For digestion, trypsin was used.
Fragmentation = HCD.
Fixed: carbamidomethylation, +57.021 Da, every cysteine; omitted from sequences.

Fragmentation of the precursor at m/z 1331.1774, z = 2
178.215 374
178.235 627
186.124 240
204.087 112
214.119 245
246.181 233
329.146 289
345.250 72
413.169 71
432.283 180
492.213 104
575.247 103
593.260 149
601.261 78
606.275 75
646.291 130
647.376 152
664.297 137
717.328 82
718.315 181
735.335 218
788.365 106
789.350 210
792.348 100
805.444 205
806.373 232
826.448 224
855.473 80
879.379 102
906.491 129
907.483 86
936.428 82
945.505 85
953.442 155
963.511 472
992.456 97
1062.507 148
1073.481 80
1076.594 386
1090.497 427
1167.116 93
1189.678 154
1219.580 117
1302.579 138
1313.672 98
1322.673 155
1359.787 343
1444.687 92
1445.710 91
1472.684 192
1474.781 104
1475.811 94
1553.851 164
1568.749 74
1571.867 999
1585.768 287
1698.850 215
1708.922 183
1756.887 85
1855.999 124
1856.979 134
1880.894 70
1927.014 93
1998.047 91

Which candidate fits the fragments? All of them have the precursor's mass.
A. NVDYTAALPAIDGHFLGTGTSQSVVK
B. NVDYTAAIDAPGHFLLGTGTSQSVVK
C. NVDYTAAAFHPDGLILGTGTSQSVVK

C fits best.

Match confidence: 99%
Marked peaks: 186.124: a2; 214.119: b2; 246.181: y2; 329.146: b3; 345.250: y3; 432.283: y4; 492.213: b4; 575.247: b5-H2O; 593.260: b5; 646.291: b6-H2O; 647.376: y6; 664.297: b6; 717.328: b7-H2O; 718.315: b7-NH3; 735.335: b7; 788.365: b8-H2O; 789.350: b8-NH3; 805.444: y8; 806.373: b8; 906.491: y9; 945.505: y10-H2O; 953.442: b9; 963.511: y10; 1062.507: a10; 1073.481: b10-NH3; 1076.594: y11; 1090.497: b10; 1167.116: y23^2; 1189.678: y12; 1302.579: b12; 1322.673: parent-NH3^2; 1359.787: y14; 1444.687: a14; 1472.684: b14; 1553.851: y16-H2O; 1568.749: b15-NH3; 1571.867: y16; 1585.768: b15; 1698.850: b16; 1708.922: y17; 1855.999: y18; 1927.014: y19; 1998.047: y20